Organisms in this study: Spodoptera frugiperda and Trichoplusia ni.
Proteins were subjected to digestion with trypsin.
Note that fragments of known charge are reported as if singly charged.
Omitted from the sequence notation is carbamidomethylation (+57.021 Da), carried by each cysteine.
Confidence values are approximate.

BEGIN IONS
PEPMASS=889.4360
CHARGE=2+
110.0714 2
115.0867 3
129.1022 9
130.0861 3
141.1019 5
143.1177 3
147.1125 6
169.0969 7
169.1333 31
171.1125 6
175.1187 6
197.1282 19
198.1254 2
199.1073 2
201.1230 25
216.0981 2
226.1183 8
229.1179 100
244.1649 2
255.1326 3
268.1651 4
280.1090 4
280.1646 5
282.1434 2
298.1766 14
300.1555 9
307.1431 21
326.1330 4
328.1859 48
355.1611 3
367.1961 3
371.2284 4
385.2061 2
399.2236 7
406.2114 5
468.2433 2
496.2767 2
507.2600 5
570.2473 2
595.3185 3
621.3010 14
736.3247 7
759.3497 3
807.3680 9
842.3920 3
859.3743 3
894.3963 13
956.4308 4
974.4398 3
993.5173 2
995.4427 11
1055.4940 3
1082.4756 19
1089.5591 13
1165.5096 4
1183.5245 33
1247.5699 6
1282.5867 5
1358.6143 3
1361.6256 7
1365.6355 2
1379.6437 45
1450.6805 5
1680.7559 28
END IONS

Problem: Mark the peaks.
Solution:
  147.11 y1 +K
  307.14 y2 +C
  406.21 y3 +V
  507.26 y4 +T
  621.30 y5 +N
  736.32 y6 +D
  807.37 y7 +A
  894.40 y8 +S
  995.44 y9 +T
  1082.48 y10 +S
  1183.52 y11 +T
  1282.59 y12 +V
  1379.64 y13 +P
  1450.68 y14 +A
  229.12 b2 +VE
  328.19 b3 +V
  399.22 b4 +A
  496.28 b5 +P
  129.10 y1-H2O
  130.09 y1-NH3
  1165.51 y11-H2O
  1361.63 y13-H2O
  201.12 a2
  371.23 a4
  141.10 internal AP-CO
  143.12 internal VA-CO
  169.10 internal AP
  169.13 internal PV-CO
  171.11 internal VA
  197.13 internal PV
  216.10 internal NT
  268.17 internal VAP
  280.16 internal PVT-H2O
  282.14 internal EVA-H2O
  298.18 internal PVT
  300.16 internal EVA
  385.21 internal PVTS

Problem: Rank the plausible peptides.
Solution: VEVAPVTSTSADNTVCK
Est. probability: 0.99